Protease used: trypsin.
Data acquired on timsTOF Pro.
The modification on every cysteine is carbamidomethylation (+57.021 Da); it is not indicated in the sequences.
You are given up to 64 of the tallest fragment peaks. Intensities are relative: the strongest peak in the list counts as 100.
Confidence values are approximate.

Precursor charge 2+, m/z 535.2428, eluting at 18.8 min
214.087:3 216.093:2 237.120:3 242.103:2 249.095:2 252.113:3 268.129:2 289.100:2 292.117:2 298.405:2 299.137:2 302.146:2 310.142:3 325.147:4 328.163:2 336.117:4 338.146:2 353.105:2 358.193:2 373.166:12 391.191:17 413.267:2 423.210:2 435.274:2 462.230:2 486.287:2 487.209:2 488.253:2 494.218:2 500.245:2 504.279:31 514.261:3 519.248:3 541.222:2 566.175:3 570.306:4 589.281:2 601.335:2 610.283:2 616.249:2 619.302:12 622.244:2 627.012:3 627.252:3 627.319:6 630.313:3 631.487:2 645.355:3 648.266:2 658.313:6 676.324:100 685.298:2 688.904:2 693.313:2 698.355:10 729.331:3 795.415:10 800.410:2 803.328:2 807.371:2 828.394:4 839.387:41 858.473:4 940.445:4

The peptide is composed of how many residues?
The peptide has 9 residues.

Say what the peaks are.
* 676.324 = y6
* 839.387 = y7
* 504.279 = y4
* 391.191 = y3
* 619.302 = y5
* 658.313 = y6-H2O
* 336.117 = int. YGD
* 940.445 = y8

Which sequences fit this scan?
ETYGDISER [0.99]

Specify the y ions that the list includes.
y3, y4, y5, y6, y7 and y8.

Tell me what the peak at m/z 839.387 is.
m/z 839.387 corresponds to y7, i.e. the last 7 residues (YGDISER), charge 1+.

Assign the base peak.
Peak m/z 676.324 -> y6: the last 6 residues (GDISER), charge 1+.